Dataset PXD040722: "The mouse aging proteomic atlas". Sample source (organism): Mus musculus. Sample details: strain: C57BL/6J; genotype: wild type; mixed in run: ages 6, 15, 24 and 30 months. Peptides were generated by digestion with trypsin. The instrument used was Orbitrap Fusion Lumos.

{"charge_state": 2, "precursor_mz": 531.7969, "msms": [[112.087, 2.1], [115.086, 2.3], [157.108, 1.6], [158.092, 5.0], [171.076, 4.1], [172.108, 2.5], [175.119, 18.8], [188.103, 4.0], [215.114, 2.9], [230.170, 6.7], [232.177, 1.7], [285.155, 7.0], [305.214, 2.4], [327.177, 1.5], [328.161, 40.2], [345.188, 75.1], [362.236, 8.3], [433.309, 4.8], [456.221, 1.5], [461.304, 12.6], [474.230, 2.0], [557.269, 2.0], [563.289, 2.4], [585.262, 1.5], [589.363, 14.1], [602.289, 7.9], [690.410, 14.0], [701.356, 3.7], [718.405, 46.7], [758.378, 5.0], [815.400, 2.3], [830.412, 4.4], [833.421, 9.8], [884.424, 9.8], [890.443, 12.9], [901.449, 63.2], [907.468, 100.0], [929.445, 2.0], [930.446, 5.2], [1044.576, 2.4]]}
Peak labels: 175.119 [y(1) +R], 345.188 [y(3) +P(ox)G], 474.230 [y(4) +E], 602.289 [y(6) +AG], 701.356 [y(7) +V], 362.236 [b(1) +(tmtpro)-G], 461.304 [b(2) +V], 589.363 [b(4) +AG], 718.405 [b(5) +E], 157.108 [y(1)-18], 158.092 [y(1)-17], 215.114 [y(2)-17], 327.177 [y(3)-18], 328.161 [y(3)-17], 456.221 [y(4)-18], 585.262 [y(6)-17], 433.309 [a(2)], 690.410 [a(5)], 171.076 [int(P(ox)G)], 112.087 [R-17 immonium], 305.214 [cleaved tag]
Sequence: (tmtpro)-GVAGEP(ox)GR, probability 75%; else something else, probability 25%
Neutral mass: 1061.579 Da